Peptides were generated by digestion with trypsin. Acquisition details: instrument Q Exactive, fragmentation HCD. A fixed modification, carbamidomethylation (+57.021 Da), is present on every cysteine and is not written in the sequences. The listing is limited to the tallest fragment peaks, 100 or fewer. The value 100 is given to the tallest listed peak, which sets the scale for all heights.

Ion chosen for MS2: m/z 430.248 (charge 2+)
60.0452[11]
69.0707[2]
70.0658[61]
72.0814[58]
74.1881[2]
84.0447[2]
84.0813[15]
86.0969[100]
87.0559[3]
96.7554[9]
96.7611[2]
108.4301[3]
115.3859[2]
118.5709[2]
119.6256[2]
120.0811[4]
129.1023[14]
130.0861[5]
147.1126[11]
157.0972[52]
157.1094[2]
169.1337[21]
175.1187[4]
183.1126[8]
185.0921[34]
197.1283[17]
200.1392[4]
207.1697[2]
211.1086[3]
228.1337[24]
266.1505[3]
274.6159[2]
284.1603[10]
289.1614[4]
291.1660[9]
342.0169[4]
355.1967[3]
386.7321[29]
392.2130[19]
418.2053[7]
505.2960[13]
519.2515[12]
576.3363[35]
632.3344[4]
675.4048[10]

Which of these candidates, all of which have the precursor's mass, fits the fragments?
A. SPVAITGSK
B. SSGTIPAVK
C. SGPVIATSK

Answer: A

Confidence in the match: very strong
Peaks accounted for:
ion	m/z
a1	60.0452
Imm-P	70.0658
Imm-V	72.0814
Imm-K-NH3	84.0813
Imm-L/I	86.0969
y1-H2O	129.1023
y1-NH3	130.0861
y1	147.1126
a2	157.0972
int. PV-CO	169.1337
b2	185.0921
int. PV	197.1283
b3-H2O	266.1505
b3	284.1603
y3	291.1660
b4	355.1967
y8²⁺	386.7321
y4	392.2130
y5	505.2960
y6	576.3363
y7	675.4048